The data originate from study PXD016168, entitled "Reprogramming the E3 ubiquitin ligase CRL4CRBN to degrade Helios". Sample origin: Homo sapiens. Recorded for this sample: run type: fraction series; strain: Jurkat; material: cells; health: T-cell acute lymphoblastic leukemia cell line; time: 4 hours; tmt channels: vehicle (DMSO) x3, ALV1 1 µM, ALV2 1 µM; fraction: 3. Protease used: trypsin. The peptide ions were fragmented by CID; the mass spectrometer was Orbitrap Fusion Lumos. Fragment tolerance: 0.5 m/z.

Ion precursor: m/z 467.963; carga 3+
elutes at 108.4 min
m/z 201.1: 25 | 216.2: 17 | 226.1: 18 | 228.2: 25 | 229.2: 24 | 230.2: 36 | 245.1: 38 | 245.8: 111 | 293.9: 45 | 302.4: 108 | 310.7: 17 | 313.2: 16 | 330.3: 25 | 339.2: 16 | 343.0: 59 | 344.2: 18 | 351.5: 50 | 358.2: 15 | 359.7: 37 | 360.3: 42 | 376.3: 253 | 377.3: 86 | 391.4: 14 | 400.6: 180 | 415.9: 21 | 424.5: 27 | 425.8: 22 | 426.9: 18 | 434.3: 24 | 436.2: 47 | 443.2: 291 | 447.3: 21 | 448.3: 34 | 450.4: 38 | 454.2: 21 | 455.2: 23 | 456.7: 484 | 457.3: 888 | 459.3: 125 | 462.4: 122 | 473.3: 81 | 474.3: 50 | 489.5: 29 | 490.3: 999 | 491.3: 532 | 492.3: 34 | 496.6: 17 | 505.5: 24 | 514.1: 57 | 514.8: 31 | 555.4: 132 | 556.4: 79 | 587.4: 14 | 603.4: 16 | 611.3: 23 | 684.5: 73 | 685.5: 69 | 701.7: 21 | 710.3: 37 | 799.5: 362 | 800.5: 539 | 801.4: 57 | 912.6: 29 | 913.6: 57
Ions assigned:
ion	m/z
y2(2+)	245.8
y3(2+)	302.4
y4(2+)	359.7
y1	376.3
y1 13C	377.3
b5(2+)	400.6
y5(2+)	424.5
b6(2+)	456.7
precursor-18(3+)	462.4
y2-17	473.3
y2	490.3
b3	555.4
y3	603.4
b4	684.5
b5	799.5
b6	912.6
Hits:
#1 (tmt)-LLVEDINK(tmt), very strong
Mods: a TMT 6/10/11-plex tag on the N-terminus and a TMT 6/10/11-plex tag on K8
Formula: C58[13C]8H114N12[15N]2O18
Calculated mass: 1400.8645 Da
Bond coverage: 5 of 7
Protein: Zinc transporter ZIP10 (SLC39A10, Q9ULF5)
Protein positions: 383-390